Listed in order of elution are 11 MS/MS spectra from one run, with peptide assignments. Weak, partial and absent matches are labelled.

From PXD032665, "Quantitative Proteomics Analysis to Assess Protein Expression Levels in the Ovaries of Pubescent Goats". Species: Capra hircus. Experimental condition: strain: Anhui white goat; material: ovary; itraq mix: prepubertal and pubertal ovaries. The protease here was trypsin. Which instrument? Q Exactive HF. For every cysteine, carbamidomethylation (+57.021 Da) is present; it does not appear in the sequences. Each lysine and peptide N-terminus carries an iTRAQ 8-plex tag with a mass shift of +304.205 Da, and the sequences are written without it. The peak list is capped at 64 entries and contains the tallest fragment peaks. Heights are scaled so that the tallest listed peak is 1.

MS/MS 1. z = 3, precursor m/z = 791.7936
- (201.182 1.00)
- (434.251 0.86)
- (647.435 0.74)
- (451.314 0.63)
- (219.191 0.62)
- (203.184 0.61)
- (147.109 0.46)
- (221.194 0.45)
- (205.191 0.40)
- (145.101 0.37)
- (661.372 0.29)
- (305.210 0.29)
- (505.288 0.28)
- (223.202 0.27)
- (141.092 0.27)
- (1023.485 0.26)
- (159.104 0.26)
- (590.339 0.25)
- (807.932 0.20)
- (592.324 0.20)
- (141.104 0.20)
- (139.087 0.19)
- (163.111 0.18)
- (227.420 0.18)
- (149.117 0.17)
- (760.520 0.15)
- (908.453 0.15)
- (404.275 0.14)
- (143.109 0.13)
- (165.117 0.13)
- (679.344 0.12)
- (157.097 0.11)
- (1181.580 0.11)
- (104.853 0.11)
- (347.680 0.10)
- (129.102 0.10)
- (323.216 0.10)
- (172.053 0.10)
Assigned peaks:
434.251 b1
647.435 y3
451.314 y1
305.210 tag ion
505.288 b2
1023.485 b7
592.324 b3
760.520 y4
908.453 b6
679.344 b4
Possible peptides:
1. EASSTQDTGKLPVK - 0.99
Matched intensity: 33%; Bonds covered: 9 of 13; Protein match: Tyrosine-protein kinase (CSK, A0A452FQZ5); Taxon: Capra hircus

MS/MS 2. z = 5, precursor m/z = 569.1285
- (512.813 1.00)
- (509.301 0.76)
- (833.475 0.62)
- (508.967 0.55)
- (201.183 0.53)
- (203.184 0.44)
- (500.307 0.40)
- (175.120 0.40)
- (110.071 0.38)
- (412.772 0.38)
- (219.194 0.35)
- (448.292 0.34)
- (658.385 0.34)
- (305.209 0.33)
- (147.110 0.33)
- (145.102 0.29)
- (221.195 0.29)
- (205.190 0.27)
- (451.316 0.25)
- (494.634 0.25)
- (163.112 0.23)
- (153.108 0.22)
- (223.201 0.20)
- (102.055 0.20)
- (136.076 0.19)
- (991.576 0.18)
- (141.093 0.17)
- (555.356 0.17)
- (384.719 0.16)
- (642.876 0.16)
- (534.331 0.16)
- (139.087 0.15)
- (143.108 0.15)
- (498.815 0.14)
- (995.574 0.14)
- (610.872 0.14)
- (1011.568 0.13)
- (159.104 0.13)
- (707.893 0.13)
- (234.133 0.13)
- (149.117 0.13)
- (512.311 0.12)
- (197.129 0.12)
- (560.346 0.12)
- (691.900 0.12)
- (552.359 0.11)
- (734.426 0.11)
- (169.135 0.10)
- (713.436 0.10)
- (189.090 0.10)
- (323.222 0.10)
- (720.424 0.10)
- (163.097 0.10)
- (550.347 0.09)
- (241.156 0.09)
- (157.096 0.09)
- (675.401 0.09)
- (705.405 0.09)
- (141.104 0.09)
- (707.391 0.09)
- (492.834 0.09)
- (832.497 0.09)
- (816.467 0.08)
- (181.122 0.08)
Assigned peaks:
512.813 b4++
412.772 b2++
448.292 b3++
658.385 y6++
305.209 tag ion
451.316 y1
102.055 immonium E
642.876 b6++
707.893 b7++ 13C
560.346 b5-H2O++
552.359 y2
550.347 y4++
707.391 b7++
492.834 y3++
Possible peptides:
1. SKAELM(ox)EISEDKTK - 0.99
Matched intensity: 26%; Bonds covered: 10 of 13; Protein match: La ribonucleoprotein (SSB, A0A452FPL3); Taxon: Capra hircus

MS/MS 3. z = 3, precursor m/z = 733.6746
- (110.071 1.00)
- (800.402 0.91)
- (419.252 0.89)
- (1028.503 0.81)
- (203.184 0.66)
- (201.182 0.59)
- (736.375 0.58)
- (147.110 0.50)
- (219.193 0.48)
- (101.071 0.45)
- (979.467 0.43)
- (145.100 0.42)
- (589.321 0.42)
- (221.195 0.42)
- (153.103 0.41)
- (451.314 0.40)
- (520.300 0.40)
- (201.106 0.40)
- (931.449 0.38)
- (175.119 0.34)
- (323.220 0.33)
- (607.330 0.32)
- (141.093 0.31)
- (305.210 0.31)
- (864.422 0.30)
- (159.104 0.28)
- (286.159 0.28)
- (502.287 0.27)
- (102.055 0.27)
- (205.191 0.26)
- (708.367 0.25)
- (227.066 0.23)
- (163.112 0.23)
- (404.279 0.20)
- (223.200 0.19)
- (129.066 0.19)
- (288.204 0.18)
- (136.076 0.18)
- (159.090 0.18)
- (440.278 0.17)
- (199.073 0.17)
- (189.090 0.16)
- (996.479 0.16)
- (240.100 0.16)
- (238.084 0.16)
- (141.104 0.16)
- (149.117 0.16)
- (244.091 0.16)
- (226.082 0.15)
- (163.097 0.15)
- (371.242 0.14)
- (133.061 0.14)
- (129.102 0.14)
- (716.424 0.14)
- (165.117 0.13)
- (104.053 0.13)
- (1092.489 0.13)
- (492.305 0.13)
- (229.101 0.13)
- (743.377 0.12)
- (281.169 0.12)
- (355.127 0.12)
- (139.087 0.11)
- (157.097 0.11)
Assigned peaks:
800.402 y7-CH4SO
419.252 b1
736.375 b4
101.071 immonium Q
979.467 b6
589.321 b3-H2O
520.300 b2
175.119 y1
607.330 b3
305.210 tag ion
864.422 b5
502.287 b2-H2O
102.055 immonium E
288.204 y2
159.090 immonium W
104.053 immonium M
1092.489 y9
492.305 a2
743.377 y6-CH4SO
Possible peptides:
1. NTSEQDQPMGGWEM(ox)IR - 0.55
2. NTSEQDQPM(ox)GGWEMIR - 0.45

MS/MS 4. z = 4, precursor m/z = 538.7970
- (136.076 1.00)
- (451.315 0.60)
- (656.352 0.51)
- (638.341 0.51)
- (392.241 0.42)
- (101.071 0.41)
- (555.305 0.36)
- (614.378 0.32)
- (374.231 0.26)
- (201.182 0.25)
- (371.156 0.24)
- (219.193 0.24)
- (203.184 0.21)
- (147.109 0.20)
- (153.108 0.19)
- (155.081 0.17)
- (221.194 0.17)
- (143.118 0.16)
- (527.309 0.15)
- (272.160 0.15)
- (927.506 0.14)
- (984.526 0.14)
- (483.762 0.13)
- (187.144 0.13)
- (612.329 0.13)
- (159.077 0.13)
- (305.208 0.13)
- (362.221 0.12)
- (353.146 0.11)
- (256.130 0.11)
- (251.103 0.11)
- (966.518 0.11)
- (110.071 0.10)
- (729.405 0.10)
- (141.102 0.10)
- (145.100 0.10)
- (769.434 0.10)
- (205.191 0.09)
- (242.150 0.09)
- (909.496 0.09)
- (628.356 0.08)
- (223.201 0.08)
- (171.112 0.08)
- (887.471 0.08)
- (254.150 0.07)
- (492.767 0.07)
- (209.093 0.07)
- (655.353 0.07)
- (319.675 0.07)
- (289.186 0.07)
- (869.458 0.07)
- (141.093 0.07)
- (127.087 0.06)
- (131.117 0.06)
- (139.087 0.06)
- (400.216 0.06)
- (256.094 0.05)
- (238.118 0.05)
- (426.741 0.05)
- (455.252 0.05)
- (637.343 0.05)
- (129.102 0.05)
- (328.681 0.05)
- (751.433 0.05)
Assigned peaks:
136.076 immonium Y
451.315 y1
656.352 b3
638.341 b3-H2O
392.241 b1
101.071 immonium Q
555.305 b2
614.378 y2
371.156 internal-PGTD
155.081 internal-PG
143.118 internal-GL-CO
527.309 a2
272.160 internal-ITG
927.506 b6
984.526 y6
483.762 y6-H2O++
159.077 internal-TG
305.208 tag ion
256.130 internal-PGT
966.518 y6-H2O
729.405 y3
769.434 b4
242.150 internal-LQ
909.496 b6-H2O
628.356 a3
171.112 internal-GL
887.471 y5
254.150 internal-ITG-H2O
492.767 y6++
869.458 y5-H2O
127.087 internal-PG-CO
400.216 internal-TGLQ
238.118 internal-PGT-H2O
751.433 b4-H2O
Possible peptides:
1. SYTITGLQPGTDYK - 0.99
Matched intensity: 67%; Bonds covered: 10 of 13; Protein match: Fibronectin (FN1, A0A8C2PDG4); Taxon: Capra hircus

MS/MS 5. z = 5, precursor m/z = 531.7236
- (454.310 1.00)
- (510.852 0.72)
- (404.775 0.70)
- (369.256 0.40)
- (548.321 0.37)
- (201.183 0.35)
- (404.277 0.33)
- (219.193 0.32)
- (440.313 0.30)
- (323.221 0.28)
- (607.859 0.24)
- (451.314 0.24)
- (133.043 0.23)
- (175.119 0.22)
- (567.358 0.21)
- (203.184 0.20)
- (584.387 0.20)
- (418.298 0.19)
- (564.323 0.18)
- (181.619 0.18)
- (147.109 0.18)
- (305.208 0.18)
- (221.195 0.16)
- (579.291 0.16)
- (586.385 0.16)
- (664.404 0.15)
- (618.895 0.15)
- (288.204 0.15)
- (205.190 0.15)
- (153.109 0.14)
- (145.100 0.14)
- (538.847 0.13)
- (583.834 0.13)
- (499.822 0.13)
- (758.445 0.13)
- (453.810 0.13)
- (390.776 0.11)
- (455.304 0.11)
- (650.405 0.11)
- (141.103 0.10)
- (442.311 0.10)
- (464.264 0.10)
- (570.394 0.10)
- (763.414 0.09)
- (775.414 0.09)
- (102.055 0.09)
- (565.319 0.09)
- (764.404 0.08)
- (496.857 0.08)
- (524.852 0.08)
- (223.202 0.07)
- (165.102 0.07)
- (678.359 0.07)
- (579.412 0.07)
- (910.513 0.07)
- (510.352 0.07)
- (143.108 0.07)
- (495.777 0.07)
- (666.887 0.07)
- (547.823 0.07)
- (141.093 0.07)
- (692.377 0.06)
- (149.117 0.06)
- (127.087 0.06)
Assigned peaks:
454.310 b3++
510.852 b4++
404.775 b2++
369.256 b1++
607.859 y5++
451.314 y1
133.043 immonium C(cam)
584.387 b5++
305.208 tag ion
664.404 b6++
499.822 y3++
442.311 y2++
102.055 immonium E
764.404 internal-SEDK
Possible peptides:
1. KAVLFCLSEDKK - 0.99
Matched intensity: 39%; Bonds covered: 10 of 11

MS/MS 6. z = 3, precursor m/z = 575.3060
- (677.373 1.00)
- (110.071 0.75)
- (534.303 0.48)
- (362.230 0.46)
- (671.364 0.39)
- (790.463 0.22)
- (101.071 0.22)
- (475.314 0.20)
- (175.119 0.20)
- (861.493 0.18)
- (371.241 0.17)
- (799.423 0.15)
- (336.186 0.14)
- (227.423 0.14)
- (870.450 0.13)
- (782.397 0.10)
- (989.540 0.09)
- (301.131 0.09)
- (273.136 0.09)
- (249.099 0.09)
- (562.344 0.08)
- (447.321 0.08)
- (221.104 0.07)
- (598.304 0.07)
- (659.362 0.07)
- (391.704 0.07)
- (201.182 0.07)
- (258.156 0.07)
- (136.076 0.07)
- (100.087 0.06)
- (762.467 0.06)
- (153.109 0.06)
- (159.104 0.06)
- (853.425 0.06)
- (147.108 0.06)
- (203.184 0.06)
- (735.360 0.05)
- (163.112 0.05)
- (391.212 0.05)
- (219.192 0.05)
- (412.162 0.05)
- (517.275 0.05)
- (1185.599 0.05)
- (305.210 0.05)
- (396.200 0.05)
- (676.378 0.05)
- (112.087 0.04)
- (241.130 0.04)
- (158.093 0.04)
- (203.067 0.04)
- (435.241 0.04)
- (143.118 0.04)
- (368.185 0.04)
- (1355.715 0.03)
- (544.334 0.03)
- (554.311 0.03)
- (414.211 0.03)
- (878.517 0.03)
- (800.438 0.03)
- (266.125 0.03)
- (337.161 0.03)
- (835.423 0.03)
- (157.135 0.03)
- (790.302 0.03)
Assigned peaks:
677.373 b4
110.071 immonium H
534.303 y4-CH4SO
362.230 b1
671.364 y5-CH4SO
790.463 b5
101.071 immonium Q
475.314 b2
175.119 y1
861.493 b6
371.241 y3-CH4SO
799.423 y6-CH4SO
336.186 y5-CH4SO++
870.450 y7-CH4SO
989.540 b7
301.131 internal-HY
273.136 internal-HY-CO
562.344 b3
447.321 a2
598.304 y4
659.362 b4-H2O
258.156 y2-CH4SO
136.076 immonium Y
762.467 a5
735.360 y5
1185.599 y10-CH4SO
305.210 tag ion
112.087 immonium R-NH3
158.093 y1-NH3
203.067 internal-SD
435.241 y3
368.185 y5++
544.334 b3-H2O
414.211 internal-HYL
266.125 internal-QH
337.161 internal-AQH
Possible peptides:
1. GISDLAQHYLM(ox)R - 0.99
Matched intensity: 80%; Bonds covered: 10 of 11; Protein match: T-complex protein 1 subunit gamma (CCT3, A0A452E968); Taxon: Capra hircus

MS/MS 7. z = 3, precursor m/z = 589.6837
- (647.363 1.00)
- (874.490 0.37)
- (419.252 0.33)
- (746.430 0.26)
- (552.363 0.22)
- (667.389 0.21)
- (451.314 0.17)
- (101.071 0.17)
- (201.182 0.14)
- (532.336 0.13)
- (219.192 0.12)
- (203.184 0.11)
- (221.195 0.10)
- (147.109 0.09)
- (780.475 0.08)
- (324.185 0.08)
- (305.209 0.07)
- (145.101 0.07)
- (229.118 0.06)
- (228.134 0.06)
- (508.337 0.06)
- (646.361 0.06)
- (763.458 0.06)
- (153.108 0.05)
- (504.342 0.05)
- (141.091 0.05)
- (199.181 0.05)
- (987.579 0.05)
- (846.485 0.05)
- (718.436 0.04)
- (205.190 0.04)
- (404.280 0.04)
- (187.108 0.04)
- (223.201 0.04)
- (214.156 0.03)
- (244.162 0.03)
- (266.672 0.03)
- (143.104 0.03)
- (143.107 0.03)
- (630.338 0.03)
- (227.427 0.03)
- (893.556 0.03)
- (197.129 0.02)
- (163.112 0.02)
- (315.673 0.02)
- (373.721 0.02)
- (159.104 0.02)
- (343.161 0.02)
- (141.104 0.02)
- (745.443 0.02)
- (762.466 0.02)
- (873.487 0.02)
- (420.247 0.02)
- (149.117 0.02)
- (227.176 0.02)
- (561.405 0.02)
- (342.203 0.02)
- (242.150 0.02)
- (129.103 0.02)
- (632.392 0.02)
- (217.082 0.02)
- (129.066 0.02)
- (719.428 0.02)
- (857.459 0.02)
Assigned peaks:
647.363 b3
874.490 b5
419.252 b1
746.430 b4
552.363 y2
667.389 y3
451.314 y1
101.071 immonium Q
532.336 b2
780.475 y4
305.209 tag ion
229.118 internal-LD
228.134 internal-VQ
504.342 a2
199.181 internal-LL-CO
987.579 b6
718.436 a4
630.338 b3-NH3
893.556 y5
343.161 internal-DVQ
762.466 y4-H2O
227.176 internal-LL
342.203 internal-LLD
242.150 internal-QL
217.082 internal-DT
857.459 b5-NH3
Possible peptides:
1. NLDVQLLDTK - 0.99
Matched intensity: 68%; Bonds covered: 9 of 9

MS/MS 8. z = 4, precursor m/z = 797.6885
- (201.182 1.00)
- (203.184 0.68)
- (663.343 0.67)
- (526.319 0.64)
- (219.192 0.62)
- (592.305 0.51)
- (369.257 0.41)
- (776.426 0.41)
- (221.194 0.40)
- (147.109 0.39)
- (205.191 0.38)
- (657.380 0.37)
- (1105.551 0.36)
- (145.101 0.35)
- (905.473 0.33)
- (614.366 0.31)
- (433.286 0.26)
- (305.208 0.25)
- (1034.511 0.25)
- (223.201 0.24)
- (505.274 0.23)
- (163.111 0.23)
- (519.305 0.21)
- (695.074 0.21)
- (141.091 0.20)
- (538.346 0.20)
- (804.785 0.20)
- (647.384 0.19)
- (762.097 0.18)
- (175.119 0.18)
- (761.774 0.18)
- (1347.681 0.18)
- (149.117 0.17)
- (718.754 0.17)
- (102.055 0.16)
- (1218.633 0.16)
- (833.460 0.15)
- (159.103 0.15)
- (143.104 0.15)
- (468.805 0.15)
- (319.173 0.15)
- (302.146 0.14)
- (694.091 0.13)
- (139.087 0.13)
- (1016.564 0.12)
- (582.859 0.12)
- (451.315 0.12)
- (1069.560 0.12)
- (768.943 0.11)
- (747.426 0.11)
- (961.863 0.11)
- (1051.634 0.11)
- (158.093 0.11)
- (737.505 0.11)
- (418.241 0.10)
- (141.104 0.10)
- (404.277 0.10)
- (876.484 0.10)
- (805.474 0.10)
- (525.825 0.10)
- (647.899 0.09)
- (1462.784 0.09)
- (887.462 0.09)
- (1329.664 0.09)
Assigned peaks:
663.343 y7
526.319 b4++
592.305 y6
369.257 b1++
776.426 y8
657.380 b9+++
1105.551 y11
905.473 y9
614.366 b8+++
433.286 b2++
1034.511 y10
505.274 y5
695.074 b10+++
804.785 b13+++
647.384 b6++
175.119 y1
761.774 b12+++
1347.681 y13
718.754 b11+++
102.055 immonium E
1218.633 y12
468.805 b3++
319.173 y3
302.146 y3-NH3
582.859 b5++
1051.634 b4
158.093 y1-NH3
737.505 b1
418.241 y4
887.462 y9-H2O
1329.664 y13-H2O
Possible peptides:
1. KQADLEKDELAEELASSVSGR - 0.99
Matched intensity: 50%; Bonds covered: 18 of 20; Protein match: Myosin-11 (MYH11, A0A452E5B5); Taxon: Capra hircus

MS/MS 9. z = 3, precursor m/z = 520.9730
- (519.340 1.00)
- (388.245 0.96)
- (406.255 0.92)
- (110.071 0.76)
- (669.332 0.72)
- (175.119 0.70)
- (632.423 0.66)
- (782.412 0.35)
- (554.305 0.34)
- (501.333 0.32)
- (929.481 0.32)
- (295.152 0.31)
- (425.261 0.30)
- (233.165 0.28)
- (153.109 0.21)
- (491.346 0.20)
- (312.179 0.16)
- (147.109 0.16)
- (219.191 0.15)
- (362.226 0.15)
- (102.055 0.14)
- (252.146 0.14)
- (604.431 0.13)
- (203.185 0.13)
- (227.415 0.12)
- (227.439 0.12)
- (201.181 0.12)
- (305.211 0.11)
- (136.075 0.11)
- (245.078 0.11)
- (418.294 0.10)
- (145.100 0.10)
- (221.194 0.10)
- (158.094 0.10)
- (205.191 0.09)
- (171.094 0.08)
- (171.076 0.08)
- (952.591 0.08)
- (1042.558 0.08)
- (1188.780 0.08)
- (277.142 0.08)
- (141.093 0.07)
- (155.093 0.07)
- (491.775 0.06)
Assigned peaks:
519.340 b2
406.255 b1
110.071 immonium H
669.332 y5
175.119 y1
632.423 b3
782.412 y6
554.305 y4
501.333 b2-H2O
929.481 y7
295.152 y2-NH3
425.261 y3
491.346 a2
312.179 y2
102.055 immonium E
604.431 a3
305.211 tag ion
245.078 internal-DE
158.094 y1-NH3
1042.558 y8
Possible peptides:
1. TILFIDEIHR - 0.99
Matched intensity: 68%; Bonds covered: 9 of 9

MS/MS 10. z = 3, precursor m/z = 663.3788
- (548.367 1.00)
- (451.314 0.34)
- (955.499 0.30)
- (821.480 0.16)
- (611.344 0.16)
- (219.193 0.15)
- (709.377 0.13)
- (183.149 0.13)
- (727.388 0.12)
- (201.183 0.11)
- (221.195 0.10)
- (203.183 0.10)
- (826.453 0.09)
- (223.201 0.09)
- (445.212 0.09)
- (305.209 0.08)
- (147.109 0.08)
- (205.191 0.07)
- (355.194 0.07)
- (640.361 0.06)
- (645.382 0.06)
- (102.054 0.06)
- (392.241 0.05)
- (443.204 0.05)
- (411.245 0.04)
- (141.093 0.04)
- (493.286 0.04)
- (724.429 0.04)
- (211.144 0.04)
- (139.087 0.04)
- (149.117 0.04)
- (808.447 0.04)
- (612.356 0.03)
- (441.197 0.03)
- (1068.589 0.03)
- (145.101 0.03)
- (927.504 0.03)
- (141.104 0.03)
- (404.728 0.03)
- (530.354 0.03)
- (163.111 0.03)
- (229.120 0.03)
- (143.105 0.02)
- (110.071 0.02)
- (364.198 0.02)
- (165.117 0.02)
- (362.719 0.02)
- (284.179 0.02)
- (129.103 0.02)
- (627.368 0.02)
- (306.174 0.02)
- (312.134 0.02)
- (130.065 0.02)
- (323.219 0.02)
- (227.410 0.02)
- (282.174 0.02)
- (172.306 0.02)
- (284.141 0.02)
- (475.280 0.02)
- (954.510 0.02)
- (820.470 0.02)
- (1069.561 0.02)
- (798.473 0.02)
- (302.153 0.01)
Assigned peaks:
451.314 y1
955.499 b6
821.480 y4
611.344 y2
709.377 b4-H2O
727.388 b4
826.453 b5
305.209 tag ion
640.361 b3
102.054 immonium E
392.241 b1
411.245 y4++
493.286 b2
724.429 y3
808.447 b5-H2O
612.356 a3
1068.589 b7
927.504 a6
362.719 y3++
306.174 y2++
475.280 b2-H2O
Possible peptides:
1. STFSVEIVPICK - 0.99
Matched intensity: 40%; Bonds covered: 11 of 11

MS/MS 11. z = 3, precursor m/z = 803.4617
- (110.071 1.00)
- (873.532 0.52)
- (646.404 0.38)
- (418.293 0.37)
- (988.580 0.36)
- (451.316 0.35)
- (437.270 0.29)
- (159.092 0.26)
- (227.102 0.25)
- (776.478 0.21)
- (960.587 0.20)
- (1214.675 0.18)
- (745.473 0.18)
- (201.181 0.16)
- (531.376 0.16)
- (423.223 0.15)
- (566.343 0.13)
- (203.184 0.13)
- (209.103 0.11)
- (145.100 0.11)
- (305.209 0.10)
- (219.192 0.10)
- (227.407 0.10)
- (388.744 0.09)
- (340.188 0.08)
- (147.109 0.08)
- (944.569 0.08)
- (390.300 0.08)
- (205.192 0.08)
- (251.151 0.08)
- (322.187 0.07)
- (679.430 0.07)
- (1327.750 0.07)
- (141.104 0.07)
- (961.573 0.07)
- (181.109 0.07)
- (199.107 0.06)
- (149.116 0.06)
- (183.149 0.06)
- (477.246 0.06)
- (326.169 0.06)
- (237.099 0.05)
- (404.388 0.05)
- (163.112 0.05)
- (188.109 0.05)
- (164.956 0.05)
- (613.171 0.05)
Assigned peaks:
110.071 immonium H
873.532 y5
646.404 b3
418.293 b1
988.580 b6
451.316 y1
437.270 y5++
159.092 immonium W
227.102 internal-PE
776.478 y4
1214.675 b8
745.473 b4
531.376 b2
423.223 internal-PPLD
566.343 y2
209.103 internal-HA
305.209 tag ion
388.744 y4++
340.188 internal-PEL
944.569 y6
390.300 a1
251.151 internal-LH
322.187 internal-LHA
679.430 y3
1327.750 b9
181.109 internal-HA-CO
199.107 internal-PE-CO
477.246 internal-PELH
326.169 internal-PLD
Possible peptides:
1. ILDVGWPELHAPPLDK - 0.99
Matched intensity: 79%; Bonds covered: 13 of 15